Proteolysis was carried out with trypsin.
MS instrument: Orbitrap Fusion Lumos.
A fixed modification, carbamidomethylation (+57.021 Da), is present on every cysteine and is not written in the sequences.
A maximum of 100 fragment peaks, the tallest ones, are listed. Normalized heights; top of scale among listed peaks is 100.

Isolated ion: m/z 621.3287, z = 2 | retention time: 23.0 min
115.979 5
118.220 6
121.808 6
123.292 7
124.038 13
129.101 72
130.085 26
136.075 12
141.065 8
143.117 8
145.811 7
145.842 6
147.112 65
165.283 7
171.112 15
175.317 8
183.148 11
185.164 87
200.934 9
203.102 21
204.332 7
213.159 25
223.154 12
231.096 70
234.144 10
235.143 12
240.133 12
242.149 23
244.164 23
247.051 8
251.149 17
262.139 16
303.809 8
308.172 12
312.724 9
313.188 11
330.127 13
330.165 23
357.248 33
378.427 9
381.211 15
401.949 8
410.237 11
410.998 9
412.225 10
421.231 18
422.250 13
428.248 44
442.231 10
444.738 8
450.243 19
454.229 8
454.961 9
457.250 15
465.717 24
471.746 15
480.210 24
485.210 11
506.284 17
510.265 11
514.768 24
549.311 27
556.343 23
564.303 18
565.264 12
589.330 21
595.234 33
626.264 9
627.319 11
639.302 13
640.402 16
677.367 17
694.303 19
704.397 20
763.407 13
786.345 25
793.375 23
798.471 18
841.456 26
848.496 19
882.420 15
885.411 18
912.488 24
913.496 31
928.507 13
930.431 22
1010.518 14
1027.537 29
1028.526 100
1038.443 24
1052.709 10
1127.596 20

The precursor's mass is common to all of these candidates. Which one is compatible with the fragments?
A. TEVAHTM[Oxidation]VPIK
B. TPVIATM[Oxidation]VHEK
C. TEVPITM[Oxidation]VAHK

Choose A, TEVAHTM[Oxidation]VPIK.

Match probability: 99%
Peaks accounted for: 129.101 (y1-H2O), 231.096 (b2), 147.112 (y1), 357.248 (y3), 841.456 (y7), 130.085 (y1-NH3), 786.345 (b7), 912.488 (y8), 330.165 (b3), 203.102 (a2), 589.330 (precursor-CH4SO(2+)), 704.397 (y6), 848.496 (y8-CH4SO), 885.411 (b8), 421.231 (y7(2+)), 506.284 (y9(2+)), 640.402 (y6-CH4SO), 639.302 (b6), 308.172 (int(VAH)), 412.225 (y7-H2O(2+))
Probably co-isolated: LGAAHVVNSMDK/2 at m/z 621.32, with 171.112 (b2), 242.149 (b3), 262.139 (y2), 313.188 (b4), 450.243 (b5), 480.210 (y4), 549.311 (b6)